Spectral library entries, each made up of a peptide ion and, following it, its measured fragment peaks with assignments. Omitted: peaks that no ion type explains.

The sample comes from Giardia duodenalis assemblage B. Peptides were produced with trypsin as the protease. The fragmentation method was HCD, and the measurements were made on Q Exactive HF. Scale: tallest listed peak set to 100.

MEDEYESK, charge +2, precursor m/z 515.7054
84.045 <25>(imm E-H2O) 84.081 <32>(imm K-NH3) 101.108 <3>(imm K) 102.056 <19>(imm E) 104.053 <100>(imm M)
129.102 <56>(y1-H2O+) 130.086 <7>(y1-NH3+) 136.076 <15>(imm Y) 147.113 <15>(y1+) 216.135 <7>(y2-H2O+)
233.095 <46>(a2+) 234.145 <30>(y2+) 261.090 <16>(b2+) 345.179 <12>(y3-H2O+) 356.111 <3>(internal EDE-H2O)
363.188 <9>(y3+) 374.119 <6>(internal EDE) 376.116 <4>(b3+) 408.140 <6>(internal DEY) 526.250 <16>(y4+)
637.275 <4>(y5-H2O+) 655.289 <6>(y5+) 770.318 <35>(y6+) 881.353 <6>(y7-H2O+) 899.362 <17>(y7+)
Match confidence: confident